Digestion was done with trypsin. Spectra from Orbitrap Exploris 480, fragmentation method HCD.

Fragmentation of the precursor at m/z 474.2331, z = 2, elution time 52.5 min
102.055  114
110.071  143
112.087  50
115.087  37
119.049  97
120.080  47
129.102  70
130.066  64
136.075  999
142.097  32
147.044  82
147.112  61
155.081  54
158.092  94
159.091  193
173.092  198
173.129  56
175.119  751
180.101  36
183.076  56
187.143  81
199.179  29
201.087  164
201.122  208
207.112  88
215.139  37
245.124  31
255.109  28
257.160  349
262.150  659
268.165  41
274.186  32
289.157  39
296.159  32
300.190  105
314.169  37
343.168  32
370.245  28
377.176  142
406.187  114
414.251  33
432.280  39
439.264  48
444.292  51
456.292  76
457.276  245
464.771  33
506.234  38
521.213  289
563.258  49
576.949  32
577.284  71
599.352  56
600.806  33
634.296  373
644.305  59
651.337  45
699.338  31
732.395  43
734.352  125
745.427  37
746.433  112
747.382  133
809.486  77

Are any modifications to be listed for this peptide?
Yes, list carbamidomethylation on C6.

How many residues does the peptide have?
8 residues.

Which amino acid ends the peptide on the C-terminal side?
Arginine (R).

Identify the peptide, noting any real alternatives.
EAILDC(cam)AR 99%

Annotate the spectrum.
ion	m/z
y1 +R	175.119
y3 +C(cam)A	406.187
y4 +D	521.213
y5 +L	634.296
y6 +I	747.382
b2 +EA	201.087
b3 +I	314.169
y1-NH3	158.092
b2-H2O	183.076
b3-H2O	296.159
a1	102.055
a2	173.092
R-NH3 immonium	112.087

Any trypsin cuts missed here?
None were missed.

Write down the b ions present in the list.
b2 and b3.

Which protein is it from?
Pfk family kinase (RL0143, Q1MN20, Rhizobium johnstonii), residues 167 to 174; it is shared, with other genes numbering 16.